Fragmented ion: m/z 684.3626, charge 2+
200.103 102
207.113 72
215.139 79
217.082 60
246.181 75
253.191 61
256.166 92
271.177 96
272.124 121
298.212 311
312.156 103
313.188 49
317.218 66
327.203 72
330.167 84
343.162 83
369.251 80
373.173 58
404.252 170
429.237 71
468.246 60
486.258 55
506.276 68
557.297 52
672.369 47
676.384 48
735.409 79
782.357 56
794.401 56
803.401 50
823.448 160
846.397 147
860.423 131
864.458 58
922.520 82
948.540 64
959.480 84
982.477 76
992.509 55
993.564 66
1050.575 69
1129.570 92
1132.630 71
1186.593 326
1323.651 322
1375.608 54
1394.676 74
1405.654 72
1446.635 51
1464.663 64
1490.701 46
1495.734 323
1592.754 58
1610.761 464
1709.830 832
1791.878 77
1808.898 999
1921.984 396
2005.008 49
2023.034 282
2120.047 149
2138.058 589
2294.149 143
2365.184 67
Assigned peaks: 506.28 = y4, 676.38 = y6, 823.45 = y7, 922.52 = y8, 993.56 = y9, 1050.58 = y10
Top hit: VSMGAVFAVPYAR - strong
Monoisotopic mass: 1366.7067 Da
Protein match: TrmH family tRNA/rRNA methyltransferase (SRIMR7_34010, A0ABY3ZAP0)
Species: Streptomyces rimosus
Observed mass: 1366.711 Da
Residues the ladder does not order: V1-M3, A8-V9, P10-R13

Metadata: Biological source: Streptomyces rimosus subsp. rimosus. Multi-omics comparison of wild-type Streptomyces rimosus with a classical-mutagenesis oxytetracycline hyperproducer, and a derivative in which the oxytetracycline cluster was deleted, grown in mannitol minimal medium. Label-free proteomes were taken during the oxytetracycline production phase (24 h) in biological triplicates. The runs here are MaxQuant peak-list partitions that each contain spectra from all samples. The digest was prepared with trypsin. MS used: Q Exactive HF. Fragment peaks have been charge-reduced to 1+ wherever their charge could be determined.